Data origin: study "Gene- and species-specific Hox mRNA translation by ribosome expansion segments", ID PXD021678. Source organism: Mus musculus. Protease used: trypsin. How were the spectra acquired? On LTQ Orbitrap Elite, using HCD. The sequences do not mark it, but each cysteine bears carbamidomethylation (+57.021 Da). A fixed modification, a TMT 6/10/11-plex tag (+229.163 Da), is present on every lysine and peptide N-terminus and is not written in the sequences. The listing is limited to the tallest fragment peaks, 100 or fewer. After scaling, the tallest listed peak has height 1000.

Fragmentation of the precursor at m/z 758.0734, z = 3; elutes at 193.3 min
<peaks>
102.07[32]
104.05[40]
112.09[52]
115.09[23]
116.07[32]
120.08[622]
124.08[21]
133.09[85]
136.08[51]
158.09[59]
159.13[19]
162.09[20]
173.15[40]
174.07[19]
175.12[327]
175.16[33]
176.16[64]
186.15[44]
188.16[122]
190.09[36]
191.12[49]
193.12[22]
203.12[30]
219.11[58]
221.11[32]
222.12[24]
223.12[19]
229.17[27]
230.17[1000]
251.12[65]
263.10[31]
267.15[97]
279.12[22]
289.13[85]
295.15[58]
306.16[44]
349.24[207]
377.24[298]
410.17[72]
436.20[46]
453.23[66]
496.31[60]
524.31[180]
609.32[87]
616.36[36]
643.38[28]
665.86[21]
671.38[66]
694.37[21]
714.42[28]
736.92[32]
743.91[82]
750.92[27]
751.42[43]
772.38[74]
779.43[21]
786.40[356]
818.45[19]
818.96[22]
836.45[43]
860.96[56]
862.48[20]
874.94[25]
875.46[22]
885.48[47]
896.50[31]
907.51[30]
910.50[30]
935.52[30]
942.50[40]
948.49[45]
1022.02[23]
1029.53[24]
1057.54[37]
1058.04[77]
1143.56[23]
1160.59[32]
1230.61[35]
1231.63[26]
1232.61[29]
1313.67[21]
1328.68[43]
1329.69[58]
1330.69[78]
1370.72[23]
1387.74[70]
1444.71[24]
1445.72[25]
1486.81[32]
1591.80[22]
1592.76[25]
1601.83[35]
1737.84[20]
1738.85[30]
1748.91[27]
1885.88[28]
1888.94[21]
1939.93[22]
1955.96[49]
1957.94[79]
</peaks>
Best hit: FFFDVGSNKYGVFMR
Probability: 0.99
Mods: only the fixed ones | Error: +3.0 ppm | Matched intensity: 71% | Bonds covered: 14 of 14 | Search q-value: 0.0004 | Protein match: Transcriptional activator protein Pur-alpha (Pura, P42669)
Fragment assignments:
104.05: imm(M)
112.09: imm(R-NH3)
120.08: imm(F)
136.08: imm(Y)
158.09: y1-NH3
175.12: y1
230.17: intact tag
251.12: internal-FM-CO
263.10: internal-FD
267.15: internal-FF-CO
279.12: internal-FM
289.13: y2-NH3
295.15: internal-FF
306.16: y2
349.24: a1
377.24: b1
410.17: internal-FFD
436.20: y3-NH3
453.23: y3
496.31: a2
524.31: b2
609.32: y5
616.36: internal-GSNK
643.38: a3
665.86: y9^2+
671.38: b3
694.37: y10^2+
743.91: y11^2+
750.92: b9^2+
751.42: b9^2+ isotope
772.38: y6
786.40: b4
860.96: b11^2+
885.48: b5
910.50: b12^2+
942.50: b6
948.49: y14^2+
1029.53: b7
1143.56: b8
1313.67: y9-NH3
1370.72: y10-NH3
1387.74: y10
1486.81: y11
1601.83: y12
1748.91: y13